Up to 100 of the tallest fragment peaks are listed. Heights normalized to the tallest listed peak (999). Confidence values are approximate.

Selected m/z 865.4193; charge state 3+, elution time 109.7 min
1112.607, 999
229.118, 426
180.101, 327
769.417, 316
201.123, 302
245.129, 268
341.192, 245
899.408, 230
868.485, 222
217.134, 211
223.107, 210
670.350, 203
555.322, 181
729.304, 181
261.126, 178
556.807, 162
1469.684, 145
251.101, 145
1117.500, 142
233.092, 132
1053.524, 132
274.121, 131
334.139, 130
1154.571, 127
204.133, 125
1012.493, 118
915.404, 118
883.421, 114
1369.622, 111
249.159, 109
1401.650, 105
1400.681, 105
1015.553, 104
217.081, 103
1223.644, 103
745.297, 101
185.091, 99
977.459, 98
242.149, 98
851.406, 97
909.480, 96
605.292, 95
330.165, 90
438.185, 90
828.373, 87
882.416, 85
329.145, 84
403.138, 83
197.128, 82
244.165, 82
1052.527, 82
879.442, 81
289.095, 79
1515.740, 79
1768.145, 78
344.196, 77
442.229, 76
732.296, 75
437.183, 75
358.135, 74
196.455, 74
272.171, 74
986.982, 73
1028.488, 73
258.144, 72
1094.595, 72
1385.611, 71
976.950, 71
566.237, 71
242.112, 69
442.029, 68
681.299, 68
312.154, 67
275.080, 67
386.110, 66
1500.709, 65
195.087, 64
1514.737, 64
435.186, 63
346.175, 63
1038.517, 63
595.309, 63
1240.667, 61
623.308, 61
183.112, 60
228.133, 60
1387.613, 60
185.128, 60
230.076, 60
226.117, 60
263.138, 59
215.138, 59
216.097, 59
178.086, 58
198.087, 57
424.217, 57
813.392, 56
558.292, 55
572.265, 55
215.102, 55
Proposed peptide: YSTTGISELQNC[+57.0215]QPFVVDTLHGK
How sure: 99%
Modifications: carbamidomethylation on C12; Error: -4.7 ppm; Explained intensity: 37%; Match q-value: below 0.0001; Precursor neutral mass: 2593.236 Da
Matched peaks:
204.133: y2 +GK
341.192: y3 +H
555.322: y5 +TL
670.350: y6 +D
769.417: y7 +V
868.485: y8 +V
1015.553: y9 +F
1112.607: y10 +P
556.807: y10^2
1240.667: y11 +Q
1514.737: y13 +NC[+57.0215]
251.101: b2 +YS
623.308: b6
1094.595: y10-18
1223.644: y11-17
813.392: y14-17^2
233.092: b2-18
334.139: b3-18
435.186: b4-18
605.292: b6-18
223.107: a2
595.309: a6
258.144: GIS internal
312.154: ISE-18 internal
330.165: ISE internal
344.196: PFV internal
403.138: QNC[+57.0215] internal
558.292: PFVVD internal
1515.740: y13+i

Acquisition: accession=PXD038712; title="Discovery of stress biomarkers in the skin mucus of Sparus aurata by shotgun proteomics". Sampled organism(s): Sparus aurata. Enzyme used for proteolysis: trypsin. Data were collected on Q Exactive.